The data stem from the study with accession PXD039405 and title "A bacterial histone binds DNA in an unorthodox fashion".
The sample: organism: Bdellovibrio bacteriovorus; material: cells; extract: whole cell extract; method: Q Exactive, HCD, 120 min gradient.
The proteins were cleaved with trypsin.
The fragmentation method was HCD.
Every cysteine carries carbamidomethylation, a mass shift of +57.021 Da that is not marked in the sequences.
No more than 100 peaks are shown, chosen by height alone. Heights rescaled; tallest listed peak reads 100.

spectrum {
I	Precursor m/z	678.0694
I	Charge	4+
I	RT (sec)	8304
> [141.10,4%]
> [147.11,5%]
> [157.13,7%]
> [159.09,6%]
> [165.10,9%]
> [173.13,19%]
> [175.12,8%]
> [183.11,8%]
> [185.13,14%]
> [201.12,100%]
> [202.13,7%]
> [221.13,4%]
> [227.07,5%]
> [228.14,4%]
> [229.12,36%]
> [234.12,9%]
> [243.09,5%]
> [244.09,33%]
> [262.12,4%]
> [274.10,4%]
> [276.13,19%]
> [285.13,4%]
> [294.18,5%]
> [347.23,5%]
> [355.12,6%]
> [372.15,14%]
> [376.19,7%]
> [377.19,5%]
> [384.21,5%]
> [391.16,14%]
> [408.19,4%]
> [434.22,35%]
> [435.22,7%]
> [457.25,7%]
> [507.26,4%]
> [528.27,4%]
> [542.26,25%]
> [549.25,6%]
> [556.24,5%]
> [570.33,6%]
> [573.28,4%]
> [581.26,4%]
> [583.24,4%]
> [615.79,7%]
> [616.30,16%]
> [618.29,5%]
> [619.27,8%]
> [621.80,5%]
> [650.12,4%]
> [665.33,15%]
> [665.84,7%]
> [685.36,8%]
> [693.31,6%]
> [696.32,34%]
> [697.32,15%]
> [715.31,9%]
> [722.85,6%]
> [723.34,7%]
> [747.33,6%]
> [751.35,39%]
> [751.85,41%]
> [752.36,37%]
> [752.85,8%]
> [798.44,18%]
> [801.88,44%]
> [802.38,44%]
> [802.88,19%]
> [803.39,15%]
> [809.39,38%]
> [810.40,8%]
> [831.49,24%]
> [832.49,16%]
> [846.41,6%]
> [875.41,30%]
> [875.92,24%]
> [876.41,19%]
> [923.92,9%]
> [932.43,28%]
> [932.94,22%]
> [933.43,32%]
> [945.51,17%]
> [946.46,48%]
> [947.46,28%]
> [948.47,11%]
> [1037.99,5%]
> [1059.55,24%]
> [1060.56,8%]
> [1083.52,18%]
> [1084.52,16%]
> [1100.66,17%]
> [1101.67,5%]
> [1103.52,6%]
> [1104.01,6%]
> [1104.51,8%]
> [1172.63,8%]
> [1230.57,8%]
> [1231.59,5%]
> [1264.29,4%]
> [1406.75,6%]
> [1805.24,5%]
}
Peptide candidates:
* DLFQDQVNFTGDVFHHIFDVCR (confidence 0.99)
Mods: only the fixed ones
Elemental formula: C122H173N33O36S
Theoretical neutral mass: 2708.2442 Da
Precursor mass error: +1.6 ppm
Share of listed intensity explained: 68%
Neutral mass: 2708.248 Da
Residues whose order the peaks leave open: D1-L2, V20-C21
Assigned peaks:
175.12,y1
434.22,y3
549.25,y4
696.32,y5
809.39,y6
946.46,y7
1083.52,y8
542.26,y8^2
1230.57,y9
615.79,y9^2
665.33,y10^2
722.85,y11^2
751.35,y12^2
801.88,y13^2
875.41,y14^2
932.43,y15^2
1103.52,y18^2
229.12,b2
376.19,b3
619.27,b5
747.33,b6
846.41,b7
923.92,y15-17^2
201.12,a2
228.14,int. QV
234.12,int. NF-28
244.09,int. QD
262.12,int. NF
274.10,int. TGD
276.13,int. FQ
285.13,int. FH
372.15,int. QDQ
384.21,int. VFH
391.16,int. FQD
202.13,a2 M+1
435.22,y3 M+1
665.84,y10^2 M+1
697.32,y5 M+1
751.85,y12^2 M+1
752.36,y12^2 M+2
802.38,y13^2 M+1
802.88,y13^2 M+2
803.39,y13^2 M+3
810.40,y6 M+1
932.94,y15^2 M+1
933.43,y15^2 M+2
947.46,y7 M+1
1104.01,y18^2 M+1
1104.51,y18^2 M+2
Apparently also in the isolation window: LALNFLDLYFK, charge 2, m/z 678.88; its peaks: y1 147.11, b2 185.13, y2 294.18, y3 457.25, y4 570.33, y5 685.36, y6 798.44, y7 945.51, y8 1059.55